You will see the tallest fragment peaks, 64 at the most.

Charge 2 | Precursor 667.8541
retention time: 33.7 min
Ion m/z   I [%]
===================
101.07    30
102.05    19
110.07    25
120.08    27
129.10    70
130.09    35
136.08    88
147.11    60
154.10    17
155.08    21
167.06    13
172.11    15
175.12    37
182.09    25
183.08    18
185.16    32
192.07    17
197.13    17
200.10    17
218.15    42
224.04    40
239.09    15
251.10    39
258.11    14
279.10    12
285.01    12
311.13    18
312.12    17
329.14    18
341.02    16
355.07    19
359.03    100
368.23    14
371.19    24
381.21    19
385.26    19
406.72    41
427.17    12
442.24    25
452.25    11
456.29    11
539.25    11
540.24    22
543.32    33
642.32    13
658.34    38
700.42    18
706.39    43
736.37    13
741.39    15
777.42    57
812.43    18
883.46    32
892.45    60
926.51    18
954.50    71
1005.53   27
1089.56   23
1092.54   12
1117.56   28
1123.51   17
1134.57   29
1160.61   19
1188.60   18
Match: RDLEQVAAAYAK [confident, 99%]
Molecular formula: C58H95N17O19
Precursor mass error: -4.0 ppm
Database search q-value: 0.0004
Precursor neutral mass: 1333.694 Da
Peak assignments: 136.08 -> immonium Y, 954.50 -> b_9, 129.10 -> y_1-H2O, 147.11 -> y_1, 218.15 -> y_2, 406.72 -> b_7++, 130.09 -> y_1-NH3, 883.46 -> b_8, 101.07 -> immonium Q, 1117.56 -> b_10, 442.24 -> b_8++, 371.19 -> b_6++, 1089.56 -> a_10, 1160.61 -> a_11, 381.21 -> y_3, 102.05 -> immonium E, 926.51 -> a_9, 812.43 -> b_7, 1188.60 -> b_11, 741.39 -> b_6, 642.32 -> b_5, 452.25 -> y_4

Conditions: Proteins were proteolysed with trypsin. The measurements were made on Q Exactive HF.